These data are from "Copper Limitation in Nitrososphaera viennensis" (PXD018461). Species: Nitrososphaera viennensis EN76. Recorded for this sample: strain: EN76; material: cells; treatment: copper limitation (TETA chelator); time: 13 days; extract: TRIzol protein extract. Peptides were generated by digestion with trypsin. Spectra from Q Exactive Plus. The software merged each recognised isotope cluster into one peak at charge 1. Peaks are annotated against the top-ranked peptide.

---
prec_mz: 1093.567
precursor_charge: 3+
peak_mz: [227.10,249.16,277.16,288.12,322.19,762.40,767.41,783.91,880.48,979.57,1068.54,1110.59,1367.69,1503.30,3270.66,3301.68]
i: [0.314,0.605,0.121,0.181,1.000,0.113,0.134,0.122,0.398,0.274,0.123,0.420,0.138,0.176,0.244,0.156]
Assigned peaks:
322.19  y(2) +FR
767.41  y(6)
880.48  y(7) +I
979.57  y(8) +V
1110.59  y(9) +M
1367.69  y(11) +EQ
277.16  b(2) +YL
249.16  a(2)
227.10  int PE
Peptide call: YLPEIDLEGDKISPEVLEQMVITTKDFR (90%)
Chemical formula: C147H236N34O48S
Bond coverage: 7 of 27
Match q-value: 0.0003
Order not shown by the fragments: Y1-L2, P3-L17, E18-Q19, T23-D26, F27-R28